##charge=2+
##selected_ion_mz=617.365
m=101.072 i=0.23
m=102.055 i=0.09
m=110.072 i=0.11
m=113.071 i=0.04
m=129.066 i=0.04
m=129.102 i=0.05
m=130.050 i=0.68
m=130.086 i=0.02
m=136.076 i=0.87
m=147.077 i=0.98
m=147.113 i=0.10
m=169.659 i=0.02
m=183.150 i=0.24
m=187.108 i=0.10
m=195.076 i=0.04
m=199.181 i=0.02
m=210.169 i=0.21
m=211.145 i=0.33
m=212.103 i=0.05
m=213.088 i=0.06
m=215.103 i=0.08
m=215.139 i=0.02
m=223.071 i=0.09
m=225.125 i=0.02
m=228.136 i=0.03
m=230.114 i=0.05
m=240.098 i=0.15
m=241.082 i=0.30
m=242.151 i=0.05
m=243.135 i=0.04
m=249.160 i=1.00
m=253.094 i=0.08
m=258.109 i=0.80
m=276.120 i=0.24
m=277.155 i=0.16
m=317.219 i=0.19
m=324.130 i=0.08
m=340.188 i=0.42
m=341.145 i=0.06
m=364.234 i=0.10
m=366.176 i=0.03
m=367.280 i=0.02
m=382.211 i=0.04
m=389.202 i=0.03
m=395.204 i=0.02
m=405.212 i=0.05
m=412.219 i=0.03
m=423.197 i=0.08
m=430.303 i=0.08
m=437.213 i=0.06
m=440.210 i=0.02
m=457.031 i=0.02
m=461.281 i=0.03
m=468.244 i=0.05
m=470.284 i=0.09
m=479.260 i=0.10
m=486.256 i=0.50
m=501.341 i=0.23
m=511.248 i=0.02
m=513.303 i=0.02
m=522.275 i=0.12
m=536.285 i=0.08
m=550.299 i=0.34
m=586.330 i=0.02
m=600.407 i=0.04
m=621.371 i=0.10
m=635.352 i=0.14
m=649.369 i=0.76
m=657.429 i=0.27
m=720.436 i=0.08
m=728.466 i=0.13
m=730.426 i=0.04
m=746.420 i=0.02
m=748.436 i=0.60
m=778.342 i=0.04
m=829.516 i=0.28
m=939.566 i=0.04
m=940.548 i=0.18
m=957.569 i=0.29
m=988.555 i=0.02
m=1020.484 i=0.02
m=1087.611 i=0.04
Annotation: 101.07 immonium Q, 129.10 y1-H2O, 130.09 y1-NH3, 136.08 immonium Y, 147.11 y1, 212.10 TAG-H2O internal, 228.14 AGV internal, 230.11 TAG internal, 242.15 ALG internal, 249.16 a2, 277.16 b2, 317.22 y3, 405.21 b3, 430.30 y4, 470.28 y10-H2O^2+, 501.34 y5, 600.41 y6, 657.43 y7, 728.47 y8, 829.52 y9, 939.57 y10-H2O, 940.55 y10-NH3, 957.57 y10, 1087.61 b11
Plausible peptides:
1. YIQTAGVALGLK (low)
2. YIQTAGVALGIK (low)
Leucine and isoleucine cannot be told apart here.
Measured neutral mass: 1232.715 Da

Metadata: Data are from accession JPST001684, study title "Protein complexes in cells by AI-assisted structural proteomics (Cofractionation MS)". The origin of the sample is Bacillus subtilis subsp. subtilis str. 168. Peptides were produced with trypsin as the protease. The data come from Q Exactive.